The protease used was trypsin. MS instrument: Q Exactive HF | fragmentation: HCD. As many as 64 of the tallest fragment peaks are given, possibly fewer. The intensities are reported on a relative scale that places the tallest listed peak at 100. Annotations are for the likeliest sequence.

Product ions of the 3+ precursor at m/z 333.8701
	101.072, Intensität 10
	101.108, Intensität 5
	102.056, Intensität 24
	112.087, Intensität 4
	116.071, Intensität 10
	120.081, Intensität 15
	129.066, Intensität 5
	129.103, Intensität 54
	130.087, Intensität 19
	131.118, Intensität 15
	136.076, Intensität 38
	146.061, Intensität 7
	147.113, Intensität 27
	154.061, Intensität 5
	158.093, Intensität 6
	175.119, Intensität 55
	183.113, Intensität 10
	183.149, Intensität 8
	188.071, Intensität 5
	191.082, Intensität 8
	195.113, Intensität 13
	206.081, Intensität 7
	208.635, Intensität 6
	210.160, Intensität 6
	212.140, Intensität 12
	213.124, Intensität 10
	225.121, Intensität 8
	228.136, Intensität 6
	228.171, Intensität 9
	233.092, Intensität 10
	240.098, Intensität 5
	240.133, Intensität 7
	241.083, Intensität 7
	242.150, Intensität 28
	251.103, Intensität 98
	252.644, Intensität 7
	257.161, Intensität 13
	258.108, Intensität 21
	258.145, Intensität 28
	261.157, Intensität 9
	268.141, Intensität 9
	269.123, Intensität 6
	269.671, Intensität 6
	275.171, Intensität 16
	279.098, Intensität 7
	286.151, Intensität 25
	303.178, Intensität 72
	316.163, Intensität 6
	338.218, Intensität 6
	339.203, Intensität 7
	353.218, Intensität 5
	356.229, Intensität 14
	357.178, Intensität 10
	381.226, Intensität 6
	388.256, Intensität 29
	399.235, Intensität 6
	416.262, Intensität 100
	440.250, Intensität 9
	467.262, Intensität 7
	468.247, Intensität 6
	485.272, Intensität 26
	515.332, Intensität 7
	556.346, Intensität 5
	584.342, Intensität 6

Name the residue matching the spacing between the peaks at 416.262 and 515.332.
Gap: 99.070 | Match: valine (V) | Residue mass: 99.068

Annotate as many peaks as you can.
ion	m/z
y3	416.262
y2	303.178
y1	175.119
b4	485.272
y2-NH3	286.151
imm E	102.056
b3	356.229
imm Q	101.072
internal VQE	357.178
b2	228.171
b4-H2O	467.262
y4	515.332
b3-NH3	339.203
y1-NH3	158.093
b3-H2O	338.218
y3-NH3	399.235
y3 2+	208.635
b2-H2O	210.160
b5	584.342
b4-NH3	468.247
a5	556.346
a1	101.108
imm R-NH3	112.087

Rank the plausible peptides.
KVQEVLQR
Probability: 99%

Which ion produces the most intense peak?
Identity of m/z 416.262: y3 - the last 3 residues (LQR), charge 1+.

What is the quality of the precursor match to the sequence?
theoretical_mz=333.8697; error=+1.2 ppm.

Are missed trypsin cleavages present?
The chain stayed uncut after K1, which makes 1.

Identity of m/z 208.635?
m/z 208.635 is due to y3 2+, that is, the last 3 residues (LQR), charge 2+.